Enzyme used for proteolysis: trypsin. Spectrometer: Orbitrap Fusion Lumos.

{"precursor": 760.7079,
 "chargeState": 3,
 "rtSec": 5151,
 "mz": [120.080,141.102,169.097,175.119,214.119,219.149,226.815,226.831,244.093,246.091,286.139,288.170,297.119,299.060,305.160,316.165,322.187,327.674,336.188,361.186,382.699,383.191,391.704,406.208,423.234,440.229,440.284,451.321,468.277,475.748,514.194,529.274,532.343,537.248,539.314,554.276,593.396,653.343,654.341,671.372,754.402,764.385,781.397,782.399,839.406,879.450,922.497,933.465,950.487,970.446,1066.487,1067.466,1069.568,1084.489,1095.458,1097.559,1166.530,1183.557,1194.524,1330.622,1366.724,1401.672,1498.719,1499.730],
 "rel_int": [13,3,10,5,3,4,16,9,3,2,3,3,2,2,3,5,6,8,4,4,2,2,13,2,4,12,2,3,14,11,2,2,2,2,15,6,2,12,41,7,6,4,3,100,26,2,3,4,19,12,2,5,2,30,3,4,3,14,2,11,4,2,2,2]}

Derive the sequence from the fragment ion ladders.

With m/z 760.7079 and charge 3+, the precursor has a neutral mass of 2279.102 Da.

y series, read from the C-terminus, beginning at water plus a proton (19.018):
y1 175.119: +156.101 = R
y2 322.187: +147.068 = F
y3 423.234: +101.047 = T
y4 554.276: +131.042 = M
y5 653.343: +99.067 = V
y 839.406: +186.063 = a mass that would fit W, or A + D, or E + G
y 970.446: +131.040 = M
y 1084.489: +114.043 = N
y 1183.557: +99.068 = V
y 1330.622: +147.065 = F
y 1401.672: +71.050 = A
Whole peptide (MH+) minus the last y ion: 878.44 = a gap, not read here

b series | from N-terminus | start H+ (1.007):
b1 468.277: +467.270 = Y with the terminal +304.21
b2 539.314: +71.037 = A
b3 654.341: +115.027 = D
b4 782.399: +128.058 = Q
b5 879.450: +97.051 = P
b6 950.487: +71.037 = A
b7 1097.559: +147.072 = F
b 1498.719: +401.160 = a gap, not read here

Across the two ladders, b 1498.719 to the complement of y 839.406: 57.01 = G
Across the two ladders, b 1498.719 to the complement of y 653.343: 129.05 = E

Match = [TMTpro]-YADQPAFVNMGEVMTFR, mass (calc.) = 2279.104 Da.

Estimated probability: 99%
Explained peaks:
y1	175.119
y2	322.187
y3	423.234
y4	554.276
y5	653.343
y7	839.406
y8	970.446
y9	1084.489
y10	1183.557
y11	1330.622
y12	1401.672
b1	468.277
b2	539.314
b3	654.341
b4	782.399
b5	879.450
b6	950.487
b7	1097.559
b11	1498.719
y2-NH3	305.160
y3-NH3	406.208
y4-NH3	537.248
y9-H2O	1066.487
y9-NH3	1067.466
y10-NH3	1166.530
b4-H2O	764.385
b6-NH3	933.465
a1	440.284
a4	754.402
a6	922.497
a7	1069.568
internal PA-CO	141.102
internal PA	169.097
internal VN	214.119
internal DQ	244.093
internal NM	246.091
internal GEV	286.139
internal PAF	316.165
internal FVN	361.186
internal PAFVN	529.274
imm F	120.080
b11 13C	1499.730